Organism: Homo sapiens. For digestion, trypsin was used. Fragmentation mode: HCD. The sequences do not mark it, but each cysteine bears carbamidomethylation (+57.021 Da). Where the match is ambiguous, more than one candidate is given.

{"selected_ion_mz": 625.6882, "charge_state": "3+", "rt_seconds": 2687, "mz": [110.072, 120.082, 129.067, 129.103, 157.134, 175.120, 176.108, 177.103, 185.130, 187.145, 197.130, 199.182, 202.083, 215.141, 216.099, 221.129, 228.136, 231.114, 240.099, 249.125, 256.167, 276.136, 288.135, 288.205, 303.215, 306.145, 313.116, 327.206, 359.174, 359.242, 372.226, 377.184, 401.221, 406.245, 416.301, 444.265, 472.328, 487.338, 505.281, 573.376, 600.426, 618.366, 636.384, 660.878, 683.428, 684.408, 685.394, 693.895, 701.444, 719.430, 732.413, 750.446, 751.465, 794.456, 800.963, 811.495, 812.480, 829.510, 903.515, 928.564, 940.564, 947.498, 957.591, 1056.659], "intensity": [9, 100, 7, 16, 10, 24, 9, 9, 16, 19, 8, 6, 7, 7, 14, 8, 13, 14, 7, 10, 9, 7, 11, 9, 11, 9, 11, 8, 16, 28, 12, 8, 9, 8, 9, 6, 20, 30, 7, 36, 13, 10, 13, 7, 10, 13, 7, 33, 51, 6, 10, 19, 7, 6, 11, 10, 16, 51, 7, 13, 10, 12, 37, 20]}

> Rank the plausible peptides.
KAGFTLNSQVQQTIALR
ID confidence: confident

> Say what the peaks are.
| m/z | ion |
|---|---|
| 175.120 | y1+ |
| 288.205 | y2+ |
| 359.242 | y3+ |
| 472.328 | y4+ |
| 573.376 | y5+ |
| 928.564 | y8+ |
| 505.281 | b5+ |
| 618.366 | b6+ |
| 732.413 | b7+ |
| 947.498 | b9+ |
| 683.428 | y6-H2O+ |
| 684.408 | y6-NH3+ |
| 406.245 | y7-H2O++ |
| 401.221 | b8-H2O++ |
| 276.136 | int. AGF |
| 288.135 | int. GFT-H2O |
| 306.145 | int. GFT |
| 377.184 | int. AGFT |
| 120.082 | immonium F |

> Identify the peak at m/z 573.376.
The signal at m/z 573.376 is annotated y5+: the last 5 residues (TIALR), charge 1+.

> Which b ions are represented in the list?
b5, b6, b7 and b9.

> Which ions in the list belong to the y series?
y1, y2, y3, y4, y5 and y8.